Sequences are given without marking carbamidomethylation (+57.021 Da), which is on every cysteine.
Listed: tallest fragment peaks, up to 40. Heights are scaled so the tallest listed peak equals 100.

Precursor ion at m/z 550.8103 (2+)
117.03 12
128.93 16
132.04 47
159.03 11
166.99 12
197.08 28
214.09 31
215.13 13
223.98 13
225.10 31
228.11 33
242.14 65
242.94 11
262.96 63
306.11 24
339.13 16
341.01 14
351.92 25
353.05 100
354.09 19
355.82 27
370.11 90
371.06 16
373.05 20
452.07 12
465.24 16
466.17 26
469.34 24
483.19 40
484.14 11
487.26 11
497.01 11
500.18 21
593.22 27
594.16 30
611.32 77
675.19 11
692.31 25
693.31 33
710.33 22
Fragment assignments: y1 at 132.04, y2 at 262.96, b2 at 242.14, b3 at 370.11, b4 at 483.19, b5 at 611.32, b6 at 710.33, y3-H2O at 373.05, b2-H2O at 223.98, b2-NH3 at 225.10, b3-NH3 at 353.05, b4-H2O at 465.24, b4-NH3 at 466.17, b5-H2O at 593.22, b5-NH3 at 594.16, b6-H2O at 692.31, b6-NH3 at 693.31, a2 at 214.09, b3-NH3 13C at 354.09, b3 13C at 371.06, b4 13C at 484.14
Putative IDs: {"QLQLQVQML": 0.99}
Mods: none
Calculated mass: 1099.6060 Da
Share of listed intensity explained: 71%
Precursor neutral mass: 1099.606 Da
Cleavage: one end was not made by the enzyme
Order taken from the database: Q1-L2

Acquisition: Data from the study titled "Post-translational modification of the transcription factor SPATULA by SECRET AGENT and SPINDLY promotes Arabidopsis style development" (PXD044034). The analysed material came from Arabidopsis thaliana. GFP-Trap immunoprecipitation of SPT–sYFP from inflorescence buds, SDS-PAGE, in-gel trypsin digestion; nanoLC-MS/MS on C18 (HSS T3) with Orbitrap Eclipse/Fusion, positive mode, DDA with HCD MS2 in ion trap. Sample conditions: material: inflorescence. The protein sample was treated with trypsin for digestion. MS/MS fragmentation: HCD. Expect fragment mass errors of up to 0.5 m/z.